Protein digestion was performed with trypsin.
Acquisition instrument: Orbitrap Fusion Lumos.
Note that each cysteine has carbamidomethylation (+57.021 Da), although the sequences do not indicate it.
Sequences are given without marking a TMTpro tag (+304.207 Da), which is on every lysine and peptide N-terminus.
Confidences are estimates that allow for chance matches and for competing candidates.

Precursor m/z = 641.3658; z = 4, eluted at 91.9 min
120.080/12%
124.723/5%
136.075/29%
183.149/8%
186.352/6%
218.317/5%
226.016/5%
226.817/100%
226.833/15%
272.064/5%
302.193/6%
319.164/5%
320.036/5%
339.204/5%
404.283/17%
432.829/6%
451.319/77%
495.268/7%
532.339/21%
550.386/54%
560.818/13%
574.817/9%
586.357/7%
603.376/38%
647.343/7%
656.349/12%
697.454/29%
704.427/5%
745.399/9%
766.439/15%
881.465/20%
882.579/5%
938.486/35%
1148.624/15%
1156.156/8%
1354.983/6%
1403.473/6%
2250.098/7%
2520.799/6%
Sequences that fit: {"VQAYDGPIYIADAALFVK": "almost certain"}
Modified residues: only the fixed ones
Elemental formula: C109[13C]14H190N22[15N]4O32
Theoretical neutral mass: 2561.4391 Da
Error: -1.9 ppm
Cleavages seen: 10 of 17
Residues whose order the peaks leave open: P7-I8, Y9-L15
Marked peaks: y1 (451.319) | y2 (550.386) | y3 (697.454) | b1 (404.283) | b2 (532.339) | b3 (603.376) | b4 (766.439) | b5 (881.465) | b6 (938.486) | b8 (1148.624) | immonium F (120.080) | immonium Y (136.075)